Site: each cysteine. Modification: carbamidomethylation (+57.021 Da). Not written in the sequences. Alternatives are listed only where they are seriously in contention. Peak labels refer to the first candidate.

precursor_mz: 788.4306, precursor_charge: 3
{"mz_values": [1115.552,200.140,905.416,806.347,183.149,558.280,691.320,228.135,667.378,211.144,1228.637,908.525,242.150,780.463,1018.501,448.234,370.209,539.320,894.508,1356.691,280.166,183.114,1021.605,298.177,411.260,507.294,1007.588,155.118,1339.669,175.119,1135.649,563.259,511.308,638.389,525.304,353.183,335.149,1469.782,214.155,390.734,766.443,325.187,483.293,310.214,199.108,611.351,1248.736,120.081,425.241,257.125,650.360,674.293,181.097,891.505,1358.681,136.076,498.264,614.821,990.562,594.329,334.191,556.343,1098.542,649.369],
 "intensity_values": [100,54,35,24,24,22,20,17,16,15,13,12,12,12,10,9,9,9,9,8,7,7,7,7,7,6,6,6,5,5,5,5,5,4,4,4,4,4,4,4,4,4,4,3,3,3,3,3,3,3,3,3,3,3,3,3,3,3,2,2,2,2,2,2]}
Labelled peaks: 175.119 y1 +R; 335.149 y2 +C; 448.234 y3 +I; 563.259 y4 +D; 691.320 y5 +Q; 806.347 y6 +D; 905.416 y7 +V; 1018.501 y8 +I; 1115.552 y9 +P; 558.280 y9++; 1228.637 y10 +L; 614.821 y10++; 1356.691 y11 +Q; 1469.782 y12 +I; 228.135 b2 +NL; 325.187 b3 +P; 525.304 b5 +TV; 638.389 b6 +L; 766.443 b7 +Q; 894.508 b8 +Q; 1007.588 b9 +I; 1135.649 b10 +Q; 1248.736 b11 +L; 674.293 y5-NH3; 1339.669 y11-NH3; 507.294 b5-H2O; 990.562 b9-NH3; 200.140 a2; 181.097 int PT-H2O; 183.149 int LP-CO; 199.108 int PT; 211.144 int LP; 214.155 int LQ-CO; 242.150 int LQ; 257.125 int QQ; 280.166 int PTV-H2O; 298.177 int PTV; 310.214 int PIV; 370.209 int LQQ; 411.260 int LPTV; 425.241 int PIVD; 483.293 int LQQI; 539.320 int PTVLQ; 667.378 int PTVLQQ
Proposed peptide: NLPTVLQQIQLPIVDQDICR (prob. 0.99)
Monoisotopic mass: 2362.2679 Da
Mass error: +0.9 ppm
Intensity explained: 85%
Backbone bonds with an ion: 17 of 19
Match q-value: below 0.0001
Organism: Dicentrarchus labrax
Order taken from the database: N1-L2, T4-V5

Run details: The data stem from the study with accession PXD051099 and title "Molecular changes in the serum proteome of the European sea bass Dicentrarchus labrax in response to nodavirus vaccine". Organism of origin: Dicentrarchus labrax. The peptides result from digestion with trypsin. Mass spectrometer: Orbitrap Exploris 480.